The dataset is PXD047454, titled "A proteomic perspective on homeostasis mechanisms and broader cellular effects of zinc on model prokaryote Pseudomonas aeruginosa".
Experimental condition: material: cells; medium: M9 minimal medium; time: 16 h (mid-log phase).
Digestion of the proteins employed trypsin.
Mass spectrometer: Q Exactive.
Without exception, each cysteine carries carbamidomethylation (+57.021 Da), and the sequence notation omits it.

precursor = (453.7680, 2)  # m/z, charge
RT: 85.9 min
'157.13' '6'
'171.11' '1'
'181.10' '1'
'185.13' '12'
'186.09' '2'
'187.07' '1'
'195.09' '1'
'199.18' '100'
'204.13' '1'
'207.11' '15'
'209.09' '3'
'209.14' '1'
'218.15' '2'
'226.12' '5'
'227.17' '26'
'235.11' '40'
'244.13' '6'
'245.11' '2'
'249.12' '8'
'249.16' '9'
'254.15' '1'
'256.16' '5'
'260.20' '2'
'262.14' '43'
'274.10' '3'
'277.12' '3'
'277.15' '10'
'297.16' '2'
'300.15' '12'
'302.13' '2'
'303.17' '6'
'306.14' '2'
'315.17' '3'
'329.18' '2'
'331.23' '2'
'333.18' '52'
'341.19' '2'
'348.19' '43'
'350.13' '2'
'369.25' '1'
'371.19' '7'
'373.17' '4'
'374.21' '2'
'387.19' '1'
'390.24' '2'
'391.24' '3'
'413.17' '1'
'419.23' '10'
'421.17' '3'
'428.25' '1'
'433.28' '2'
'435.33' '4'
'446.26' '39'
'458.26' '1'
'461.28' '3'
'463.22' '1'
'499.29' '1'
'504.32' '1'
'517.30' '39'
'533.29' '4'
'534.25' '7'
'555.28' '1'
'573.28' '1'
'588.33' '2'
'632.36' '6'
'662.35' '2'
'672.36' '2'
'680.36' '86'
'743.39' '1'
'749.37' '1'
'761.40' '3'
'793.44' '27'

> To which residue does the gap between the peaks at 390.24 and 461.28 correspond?
Gap 71.04: alanine (A), residue mass 71.04.

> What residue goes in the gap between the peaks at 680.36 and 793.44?
Measured gap 113.08 versus residue mass 113.08: a match to leucine or isoleucine (L/I).

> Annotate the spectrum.
262.14: y2 +DK
333.18: y3 +A
446.26: y4 +L
517.30: y5 +A
680.36: y6 +Y
793.44: y7 +L
227.17: b2 +IL
390.24: b3 +Y
461.28: b4 +A
244.13: y2-H2O
245.11: y2-NH3
315.17: y3-H2O
428.25: y4-H2O
499.29: y5-H2O
662.35: y6-H2O
199.18: a2
433.28: a4
157.13: int(AL-CO)
185.13: int(AL)
187.07: int(AD)
207.11: int(YA-CO)
235.11: int(YA)
249.16: int(LY-CO)
256.16: int(ALA)
277.15: int(LY)
300.15: int(LAD)
348.19: int(LYA)
371.19: int(ALAD)
419.23: int(YALA)

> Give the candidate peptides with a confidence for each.
1. ILYALADK: 99%
Likely interfering peptide: FEVSDAIK [z=2] - y2 260.20, b2 277.12, y3 331.23, b4 463.22, y5 533.29, y6 632.36, y7 761.40